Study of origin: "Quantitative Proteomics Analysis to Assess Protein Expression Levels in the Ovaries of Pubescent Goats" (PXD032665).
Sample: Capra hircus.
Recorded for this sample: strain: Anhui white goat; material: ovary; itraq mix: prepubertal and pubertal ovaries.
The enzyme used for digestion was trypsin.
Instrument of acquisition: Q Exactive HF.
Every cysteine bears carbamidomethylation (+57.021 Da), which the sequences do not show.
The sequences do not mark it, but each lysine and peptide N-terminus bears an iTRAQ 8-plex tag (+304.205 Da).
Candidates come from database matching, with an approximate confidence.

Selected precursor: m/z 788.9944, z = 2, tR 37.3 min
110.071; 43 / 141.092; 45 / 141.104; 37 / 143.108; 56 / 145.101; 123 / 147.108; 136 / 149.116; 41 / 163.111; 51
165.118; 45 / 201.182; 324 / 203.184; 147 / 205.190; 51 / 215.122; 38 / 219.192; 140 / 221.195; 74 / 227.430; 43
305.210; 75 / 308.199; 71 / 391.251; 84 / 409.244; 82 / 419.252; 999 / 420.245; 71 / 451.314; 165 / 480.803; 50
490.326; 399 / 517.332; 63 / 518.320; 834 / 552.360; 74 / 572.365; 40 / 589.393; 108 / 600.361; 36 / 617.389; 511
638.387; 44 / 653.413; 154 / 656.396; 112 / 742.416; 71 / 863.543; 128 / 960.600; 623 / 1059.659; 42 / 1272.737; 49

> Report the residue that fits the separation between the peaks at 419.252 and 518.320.
The residue matching the gap of 99.068 is valine (V), residue mass 99.068.

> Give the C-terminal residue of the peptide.
Lysine (K)

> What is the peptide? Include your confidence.
NVVPPLTTK, probability 99%

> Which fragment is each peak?
b1 = 419.252; b2 = 518.320; y6 = 960.600; b3 = 617.389; a2 = 490.326; y1 = 451.314; y3 = 653.413; y5 = 863.543; a3 = 589.393; a1 = 391.251; internal-PPLT = 409.244; tag ion = 305.210; y2 = 552.360; y6++ = 480.803; y7 = 1059.659; b3-NH3 = 600.361

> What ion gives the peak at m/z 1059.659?
The identity of the m/z 1059.659 peak is y7: the last 7 residues (VPPLTTK), charge 1+.

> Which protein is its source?
ATP-dependent (S)-NAD(P)H-hydrate dehydratase (NAXD, A0A452G4C7), residues 40 to 48 (not unique: other genes encoding it, 1).